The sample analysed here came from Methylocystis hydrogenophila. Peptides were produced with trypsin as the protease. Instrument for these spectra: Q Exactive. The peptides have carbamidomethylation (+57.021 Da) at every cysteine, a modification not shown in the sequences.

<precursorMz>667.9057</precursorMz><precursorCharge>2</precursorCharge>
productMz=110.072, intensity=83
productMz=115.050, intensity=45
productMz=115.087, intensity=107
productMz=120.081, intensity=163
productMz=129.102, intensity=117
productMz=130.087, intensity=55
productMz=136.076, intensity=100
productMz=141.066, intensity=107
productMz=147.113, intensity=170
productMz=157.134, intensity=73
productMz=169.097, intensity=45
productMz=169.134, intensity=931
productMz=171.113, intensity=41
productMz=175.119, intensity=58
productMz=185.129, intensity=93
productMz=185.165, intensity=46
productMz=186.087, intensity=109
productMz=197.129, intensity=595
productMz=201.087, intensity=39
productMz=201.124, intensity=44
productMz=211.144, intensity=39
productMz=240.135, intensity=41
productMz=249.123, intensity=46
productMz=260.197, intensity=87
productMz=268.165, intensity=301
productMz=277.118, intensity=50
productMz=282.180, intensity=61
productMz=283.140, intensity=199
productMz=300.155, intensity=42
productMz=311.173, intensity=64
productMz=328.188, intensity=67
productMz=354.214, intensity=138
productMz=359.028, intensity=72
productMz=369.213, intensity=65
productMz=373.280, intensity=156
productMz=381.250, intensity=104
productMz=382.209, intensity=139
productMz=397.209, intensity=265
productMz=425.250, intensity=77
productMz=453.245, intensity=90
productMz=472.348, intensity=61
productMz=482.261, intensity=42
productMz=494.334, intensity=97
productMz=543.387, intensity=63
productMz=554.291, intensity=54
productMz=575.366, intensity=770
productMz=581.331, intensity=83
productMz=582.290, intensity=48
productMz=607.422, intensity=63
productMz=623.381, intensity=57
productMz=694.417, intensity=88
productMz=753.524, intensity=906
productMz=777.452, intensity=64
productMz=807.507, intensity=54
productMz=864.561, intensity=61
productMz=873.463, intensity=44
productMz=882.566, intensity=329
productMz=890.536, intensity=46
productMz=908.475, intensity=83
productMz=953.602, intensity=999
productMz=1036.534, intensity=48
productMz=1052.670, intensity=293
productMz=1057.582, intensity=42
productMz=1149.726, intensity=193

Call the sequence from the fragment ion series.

The uncharged mass of the precursor at m/z 667.9057 (2+) is 1333.797 Da.

y series (read from the C-terminus; start 19.018, water plus a proton):
y1 147.113: +128.095 = K
y2 260.197: +113.084 = L/I
y3 373.280: +113.083 = L/I
y4 472.348: +99.068 = V
y5 543.387: +71.039 = A
y7 753.524: +210.137 = tentatively L/I + P, order unknown
y8 882.566: +129.042 = E
y9 953.602: +71.036 = A
y10 1052.670: +99.068 = V
y11 1149.726: +97.056 = P
MH+ - last y ion: 185.08 = tentatively A + N, or G + Q, order unknown

b fragments, read from the N-terminus, starting with one proton (1.007):
b(n) 115.050: +114.043 = tentatively N, or G + G
b(n) 186.087: +71.037 = A
b(n) 283.140: +97.053 = P
b(n) 382.209: +99.069 = V
b(n) 453.245: +71.036 = A
b(n) 582.290: +129.045 = E

Putting the steps together: {114.043}APVAE{210.137}AVLLK. This is not a full sequence. Each L may be isoleucine.

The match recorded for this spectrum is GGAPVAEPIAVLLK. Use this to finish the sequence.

Gap 114.043 -> GG (114.043)
Gap 210.137 -> PI (210.137)
Whole peptide: calculated 1333.797 Da, measured 1333.797.

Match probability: 99%
Matched peaks: b(2) = 115.050, y(1)-H2O = 129.102, y(1)-NH3 = 130.087, y(1) = 147.113, internal IA-CO = 157.134, internal AP = 169.097, internal PV-CO = 169.134, internal VA = 171.113, internal IA = 185.129, b(3) = 186.087, internal PV = 197.129, internal AE = 201.087, internal PI = 211.144, y(2) = 260.197, internal APV = 268.165, internal PIA = 282.180, b(4) = 283.140, internal VAE = 300.155, a(5) = 354.214, y(3) = 373.280, internal PIAV = 381.250, b(5) = 382.209, internal PVAE = 397.209, a(6) = 425.250, b(6) = 453.245, y(4) = 472.348, internal PIAVL = 494.334, y(5) = 543.387, a(7) = 554.291, y(11)++ = 575.366, b(7) = 582.290, internal PIAVLL = 607.422, y(7) = 753.524, y(8)-H2O = 864.561, y(8) = 882.566, y(9) = 953.602, y(10) = 1052.670, y(11) = 1149.726